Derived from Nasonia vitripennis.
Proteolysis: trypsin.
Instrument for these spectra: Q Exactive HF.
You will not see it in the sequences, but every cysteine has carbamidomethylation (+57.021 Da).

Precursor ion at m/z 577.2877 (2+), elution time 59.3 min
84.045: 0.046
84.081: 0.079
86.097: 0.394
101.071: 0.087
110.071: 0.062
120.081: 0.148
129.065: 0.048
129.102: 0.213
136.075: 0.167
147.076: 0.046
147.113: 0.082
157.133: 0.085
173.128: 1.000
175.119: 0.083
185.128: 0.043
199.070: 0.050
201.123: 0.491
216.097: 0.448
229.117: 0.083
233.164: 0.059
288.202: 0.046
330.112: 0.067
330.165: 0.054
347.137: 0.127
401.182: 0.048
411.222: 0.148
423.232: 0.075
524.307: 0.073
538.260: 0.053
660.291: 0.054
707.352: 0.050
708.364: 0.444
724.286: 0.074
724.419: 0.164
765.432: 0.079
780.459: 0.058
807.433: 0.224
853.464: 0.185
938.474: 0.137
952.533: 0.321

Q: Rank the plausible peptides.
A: TNMVGLDTFR
Match confidence: very strong, 99%

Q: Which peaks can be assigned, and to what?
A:
y1 +R	175.119
y3 +TF	423.232
y4 +D	538.260
y6 +GL	708.364
y7 +V	807.433
y8 +M	938.474
b2 +TN	216.097
b3 +M	347.137
b2-NH3	199.070
b3-NH3	330.112
int. LDT	330.165
Imm-L/I	86.097
Imm-F	120.081
Likely co-fragmented peptide: TVVETVLTYK, 2+, precursor 576.83. Ions: y1 147.113, b2 201.123, y3 411.222, y4 524.307, y6 724.419, y7 853.464, y8 952.533